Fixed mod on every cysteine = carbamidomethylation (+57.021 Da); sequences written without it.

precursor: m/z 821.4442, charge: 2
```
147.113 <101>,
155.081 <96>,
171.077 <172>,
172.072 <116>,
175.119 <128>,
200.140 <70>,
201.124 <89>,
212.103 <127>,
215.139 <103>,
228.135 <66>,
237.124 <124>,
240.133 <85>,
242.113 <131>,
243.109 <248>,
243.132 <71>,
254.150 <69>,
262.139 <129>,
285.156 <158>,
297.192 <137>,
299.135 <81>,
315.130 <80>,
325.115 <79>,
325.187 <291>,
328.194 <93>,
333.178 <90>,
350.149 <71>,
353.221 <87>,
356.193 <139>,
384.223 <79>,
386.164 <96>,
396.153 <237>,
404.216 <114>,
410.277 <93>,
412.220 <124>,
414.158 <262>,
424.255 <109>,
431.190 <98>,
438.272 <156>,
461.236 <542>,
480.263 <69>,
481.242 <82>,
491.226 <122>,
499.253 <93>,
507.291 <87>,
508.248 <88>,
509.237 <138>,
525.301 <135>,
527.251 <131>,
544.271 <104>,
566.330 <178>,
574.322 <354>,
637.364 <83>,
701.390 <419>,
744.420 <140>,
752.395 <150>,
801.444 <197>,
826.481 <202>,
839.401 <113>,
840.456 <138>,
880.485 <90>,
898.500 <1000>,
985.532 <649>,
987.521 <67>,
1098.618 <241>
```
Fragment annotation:
147.11,y1
262.14,y2
333.18,y3
404.22,y4
461.24,y5
574.32,y6
744.42,y8
801.44,y9
898.50,y10
985.53,y11
1098.62,y12
431.19,b5
544.27,b6
880.49,y10-H2O
171.08,b2-H2O
242.11,b3-H2O
299.14,b4-H2O
414.16,b5-NH3
527.25,b6-NH3
155.08,internal PG
172.07,internal GN
200.14,internal NL-CO
201.12,internal LS
212.10,internal PGG
228.14,internal NL
243.11,internal AGN
285.16,internal GNL
315.13,internal GAAD
325.19,internal PGGL
356.19,internal AGNL
438.27,internal PGGLL
Putative IDs:
1. STAGNLLSPGGLLGAADK | secure, 99%
Mods: none; Intensity explained: 61%; Bonds covered: 12 of 17; Protein: glutamine--fructose-6-phosphate transaminase (isomerizing) (MMYC01_206303, A0A175VXW8); Residues: 237-254; Neutral mass: 1640.874 Da; Residues the ladder does not order: S1-N5, G11-L12

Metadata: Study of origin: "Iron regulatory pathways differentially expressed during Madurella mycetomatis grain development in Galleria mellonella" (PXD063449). The sample was prepared from Madurella mycetomatis. Conditions of this sample: strain: MM55; material: mycelia; treatment: iron limitation; time: 7 days; medium: iron-deplete yeast nitrogen base with glucose and glutamine, pH 6.5; extract: SDS lysate, FASP tryptic digest. Enzymatic digestion was performed using trypsin. Instrument: Q Exactive (fragmentation by HCD).